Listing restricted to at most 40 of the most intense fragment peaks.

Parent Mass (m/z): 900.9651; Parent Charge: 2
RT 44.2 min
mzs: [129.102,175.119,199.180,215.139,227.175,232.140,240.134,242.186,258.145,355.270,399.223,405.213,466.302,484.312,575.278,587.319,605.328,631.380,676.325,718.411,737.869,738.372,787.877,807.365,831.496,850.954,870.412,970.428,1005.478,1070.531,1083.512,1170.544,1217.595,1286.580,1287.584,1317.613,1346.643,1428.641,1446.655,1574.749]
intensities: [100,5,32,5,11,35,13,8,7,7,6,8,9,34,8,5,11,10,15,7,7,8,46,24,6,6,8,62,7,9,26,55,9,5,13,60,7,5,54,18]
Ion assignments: y7 (970.428) | y10 (1317.613) | y9 (1170.544) | y11 (1446.655) | y12 2+ (787.877) | y2 (232.140) | b4 (484.312) | a2 (199.180) | y8 (1083.512) | y6 (807.365) | y12 (1574.749) | y5 (676.325) | internal-KE-H2O (240.134) | b2 (227.175) | b5 (631.380) | b4-H2O (466.302) | internal-KEF (405.213) | y4 (575.278) | internal-IK (242.186) | internal-KE (258.145) | b3 (355.270) | b6 (718.411) | b7 (831.496) | y1 (175.119) | y11-H2O (1428.641)
Proposed sequence: LIKEFSIYMTK[+100.0160]DGR, 90%
PTMs: succinylation on K11
Molecular formula: C81H129N19O25S
Calculated monoisotopic mass: 1799.9128 Da
Measured neutral mass: 1799.916 Da

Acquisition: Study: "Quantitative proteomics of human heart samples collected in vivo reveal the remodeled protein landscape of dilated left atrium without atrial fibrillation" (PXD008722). The analysed material came from Homo sapiens. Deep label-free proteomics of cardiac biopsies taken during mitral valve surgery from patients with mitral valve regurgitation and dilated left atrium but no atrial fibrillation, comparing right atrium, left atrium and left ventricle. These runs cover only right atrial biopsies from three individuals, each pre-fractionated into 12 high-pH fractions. Experimental condition: material: right atrium biopsy; clinical group: mitral valve regurgitation; fraction: 5. For digestion, trypsin was used. Spectra were acquired by HCD fragmentation; the instrument was Q Exactive.